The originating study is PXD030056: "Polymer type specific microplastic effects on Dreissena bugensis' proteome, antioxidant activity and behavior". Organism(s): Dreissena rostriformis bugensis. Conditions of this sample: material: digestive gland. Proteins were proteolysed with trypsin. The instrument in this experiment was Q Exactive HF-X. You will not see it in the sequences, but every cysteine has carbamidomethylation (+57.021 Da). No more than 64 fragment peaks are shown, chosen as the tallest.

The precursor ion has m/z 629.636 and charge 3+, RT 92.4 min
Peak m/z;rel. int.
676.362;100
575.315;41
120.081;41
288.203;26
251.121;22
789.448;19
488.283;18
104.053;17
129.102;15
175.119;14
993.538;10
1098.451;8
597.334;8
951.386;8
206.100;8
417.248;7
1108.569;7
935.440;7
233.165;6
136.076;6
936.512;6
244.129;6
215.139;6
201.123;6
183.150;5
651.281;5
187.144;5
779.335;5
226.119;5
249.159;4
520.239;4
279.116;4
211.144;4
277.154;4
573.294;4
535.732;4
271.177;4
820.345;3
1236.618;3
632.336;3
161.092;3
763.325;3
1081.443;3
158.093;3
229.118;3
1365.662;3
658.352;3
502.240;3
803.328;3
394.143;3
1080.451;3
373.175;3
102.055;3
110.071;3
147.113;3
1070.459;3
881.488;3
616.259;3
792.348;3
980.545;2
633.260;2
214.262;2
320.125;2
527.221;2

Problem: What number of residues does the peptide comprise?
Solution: Residues: 16.

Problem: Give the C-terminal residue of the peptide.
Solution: R (arginine).

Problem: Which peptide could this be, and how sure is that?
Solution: MFDKEQN[Deamidated]GFITSAELR
Est. probability: 0.99
Next best: none found

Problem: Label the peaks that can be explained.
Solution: 102.055 is immonium E, 104.053 is immonium M, 120.081 is immonium F, 158.093 is y1-NH3, 175.119 is y1, 187.144 is internal IT-CO, 215.139 is internal IT, 244.129 is internal DK, 251.121 is a2, 271.177 is y2-NH3, 279.116 is b2, 288.203 is y2, 320.125 is internal N[Deamidated]GF, 394.143 is b3, 417.248 is y3, 488.283 is y4, 520.239 is internal FDKE, 575.315 is y5, 651.281 is b5, 658.352 is y6-H2O, 676.362 is y6, 779.335 is b6, 789.448 is y7, 936.512 is y8, 951.386 is b8, 993.538 is y9, 1070.459 is a9, 1080.451 is b9-H2O, 1098.451 is b9, 1108.569 is y10, 1236.618 is y11, 1365.662 is y12

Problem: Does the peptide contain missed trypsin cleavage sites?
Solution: The number of missed sites is 1: after K4.

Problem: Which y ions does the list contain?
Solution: y1, y2, y3, y4, y5, y6, y7, y8, y9, y10, y11 and y12.